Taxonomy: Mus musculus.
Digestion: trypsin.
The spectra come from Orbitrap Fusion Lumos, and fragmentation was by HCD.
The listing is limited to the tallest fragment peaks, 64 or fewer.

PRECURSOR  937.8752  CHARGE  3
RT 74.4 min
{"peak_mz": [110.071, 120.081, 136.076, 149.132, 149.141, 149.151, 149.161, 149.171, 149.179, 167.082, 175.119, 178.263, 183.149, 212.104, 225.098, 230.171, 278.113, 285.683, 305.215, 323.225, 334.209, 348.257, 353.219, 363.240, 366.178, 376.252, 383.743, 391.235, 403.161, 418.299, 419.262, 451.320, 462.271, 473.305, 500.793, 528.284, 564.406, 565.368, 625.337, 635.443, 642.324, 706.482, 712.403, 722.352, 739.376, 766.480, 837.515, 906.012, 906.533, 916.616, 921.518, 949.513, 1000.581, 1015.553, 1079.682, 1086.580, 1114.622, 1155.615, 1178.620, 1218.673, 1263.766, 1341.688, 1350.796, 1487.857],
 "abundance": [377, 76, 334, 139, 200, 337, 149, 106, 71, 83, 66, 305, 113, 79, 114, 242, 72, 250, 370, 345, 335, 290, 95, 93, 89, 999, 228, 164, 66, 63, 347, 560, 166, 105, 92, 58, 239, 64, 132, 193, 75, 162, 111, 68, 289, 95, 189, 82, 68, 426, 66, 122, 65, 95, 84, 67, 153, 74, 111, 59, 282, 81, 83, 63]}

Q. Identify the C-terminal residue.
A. Lysine (K).

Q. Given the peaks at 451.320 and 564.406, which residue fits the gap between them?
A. Delta = 113.086; match: leucine or isoleucine (L/I) (residue mass 113.084).

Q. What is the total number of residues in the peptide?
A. It contains 21 residues.

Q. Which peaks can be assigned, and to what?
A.
451.320 y1
564.406 y2
635.443 y3
706.482 y4
916.616 y6
1079.682 y7
1263.766 y9
1350.796 y10
1487.857 y11
376.252 b1
473.305 b2
766.480 b5
837.515 b6
1000.581 b7
1114.622 b8
348.257 a1
212.104 NP internal
225.098 HS internal
278.113 YN internal
353.219 PLAA internal
391.235 PPPV internal
462.271 PPPVA internal
528.284 PPVAY internal
625.337 PPPVAY internal
642.324 PPVAYN internal
110.071 H immonium
136.076 Y immonium
305.215 intact tag

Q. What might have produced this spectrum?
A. [+304.2071]-APPPVAYNPIHSPSYPLAAIK[+304.2071] (99%)

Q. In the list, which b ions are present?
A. b1, b2, b5, b6, b7 and b8.

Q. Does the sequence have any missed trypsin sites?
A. It has none.

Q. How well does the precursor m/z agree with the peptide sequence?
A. Error in ppm: +2.0 (calculated m/z 937.8733).

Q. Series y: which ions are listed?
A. y1, y2, y3, y4, y6, y7, y9, y10 and y11.